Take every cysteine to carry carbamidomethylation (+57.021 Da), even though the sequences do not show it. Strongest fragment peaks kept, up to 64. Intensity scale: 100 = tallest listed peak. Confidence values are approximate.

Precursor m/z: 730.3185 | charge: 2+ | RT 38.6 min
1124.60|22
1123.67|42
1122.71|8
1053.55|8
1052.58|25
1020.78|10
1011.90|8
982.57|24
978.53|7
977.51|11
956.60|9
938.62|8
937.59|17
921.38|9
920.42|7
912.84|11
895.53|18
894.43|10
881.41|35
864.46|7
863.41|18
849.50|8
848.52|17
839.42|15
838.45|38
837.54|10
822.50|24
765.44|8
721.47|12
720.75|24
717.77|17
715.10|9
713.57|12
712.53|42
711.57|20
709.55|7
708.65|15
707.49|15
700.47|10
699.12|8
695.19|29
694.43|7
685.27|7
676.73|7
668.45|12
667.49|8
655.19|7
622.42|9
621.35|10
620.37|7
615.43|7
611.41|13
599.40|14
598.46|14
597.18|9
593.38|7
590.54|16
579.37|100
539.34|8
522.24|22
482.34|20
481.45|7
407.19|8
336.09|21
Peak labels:
m/z 482.34: y4
m/z 579.37: y5
m/z 599.40: y10++
m/z 620.37: b5-H2O
m/z 621.35: b5-NH3
m/z 695.19: b6
m/z 721.47: parent-H2O++
m/z 765.44: y6
m/z 822.50: y7
m/z 863.41: b7-H2O
m/z 881.41: b7
m/z 982.57: y8
Peptide call: FDSQCGWPSFTK (prob. 0.99)
Chemical formula: C66H90N16O20S | Monoisotopic mass: 1458.6238 Da | Error: -0.9 ppm | Explained intensity: 30% | Backbone bonds with an ion: 6 of 11 | Protein's organism: Bacillus subtilis | Order not shown by the fragments: F1-D2, S3-Q4, S9-K12

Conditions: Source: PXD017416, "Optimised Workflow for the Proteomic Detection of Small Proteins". Sample: Bacillus subtilis subsp. subtilis str. 168. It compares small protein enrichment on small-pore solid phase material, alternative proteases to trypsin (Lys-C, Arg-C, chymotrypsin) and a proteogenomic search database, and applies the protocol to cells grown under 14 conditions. Experimental condition: strain: 168 trp+; material: cells (intracellular proteins); extract: Lys-C digest; method: LTQ Orbitrap Elite, CID. The digest was prepared with trypsin. Fragmentation | CID. Expect fragment mass errors of up to 0.5 m/z.